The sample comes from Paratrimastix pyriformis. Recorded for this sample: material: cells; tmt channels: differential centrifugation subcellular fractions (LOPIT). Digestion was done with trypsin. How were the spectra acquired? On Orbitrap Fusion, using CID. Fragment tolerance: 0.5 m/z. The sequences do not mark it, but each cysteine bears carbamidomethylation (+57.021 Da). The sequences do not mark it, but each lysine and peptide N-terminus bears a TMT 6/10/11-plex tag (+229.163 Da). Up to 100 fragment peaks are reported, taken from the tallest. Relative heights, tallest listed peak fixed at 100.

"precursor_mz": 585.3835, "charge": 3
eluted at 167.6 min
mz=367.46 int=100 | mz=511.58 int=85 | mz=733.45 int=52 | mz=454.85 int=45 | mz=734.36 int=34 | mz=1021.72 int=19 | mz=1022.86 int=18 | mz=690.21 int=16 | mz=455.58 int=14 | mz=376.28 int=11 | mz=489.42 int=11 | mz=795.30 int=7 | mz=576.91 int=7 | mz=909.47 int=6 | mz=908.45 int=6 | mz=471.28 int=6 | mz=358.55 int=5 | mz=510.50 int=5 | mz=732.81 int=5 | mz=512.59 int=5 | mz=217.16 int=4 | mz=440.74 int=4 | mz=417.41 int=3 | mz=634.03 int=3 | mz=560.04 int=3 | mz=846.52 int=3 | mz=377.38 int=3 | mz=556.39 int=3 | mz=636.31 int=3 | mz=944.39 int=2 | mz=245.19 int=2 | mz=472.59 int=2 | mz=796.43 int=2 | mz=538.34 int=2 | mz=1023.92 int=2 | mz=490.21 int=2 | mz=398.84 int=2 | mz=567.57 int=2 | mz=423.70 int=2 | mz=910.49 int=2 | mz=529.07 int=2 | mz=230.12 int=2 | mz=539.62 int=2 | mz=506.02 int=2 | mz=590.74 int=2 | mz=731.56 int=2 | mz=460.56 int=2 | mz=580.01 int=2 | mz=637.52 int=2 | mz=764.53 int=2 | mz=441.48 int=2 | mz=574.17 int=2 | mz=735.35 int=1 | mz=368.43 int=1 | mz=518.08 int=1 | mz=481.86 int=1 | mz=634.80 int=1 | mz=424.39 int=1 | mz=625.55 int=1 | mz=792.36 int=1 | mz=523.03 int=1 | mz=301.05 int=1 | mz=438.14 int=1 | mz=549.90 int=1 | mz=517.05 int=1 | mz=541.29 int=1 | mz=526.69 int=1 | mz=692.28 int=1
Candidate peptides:
#1 ALGIPNLLPFLK, probability 99%
PTMs: only the fixed ones
Calculated mass: 1753.1272 Da
Precursor error: +0.9 ppm
Matched intensity: 68%
Protein: Splicing factor 3B subunit 1 (PAPYR_8984, A0ABQ8UEZ7)
Position in protein: 178-189
Species: Paratrimastix pyriformis
Measured neutral mass: 1753.129 Da
Assignments:
y2^2: 245.19
y4^2: 367.46
y1: 376.28
y1 iso1: 377.38
b7^2: 454.85
y2: 489.42
b8^2: 511.58
a4: 556.39
b9^2: 560.04
y3: 636.31
b11^2: 690.21
y4: 733.45
b6: 795.30
b6 iso1: 796.43
y5: 846.52
b7: 908.45
b8: 1021.72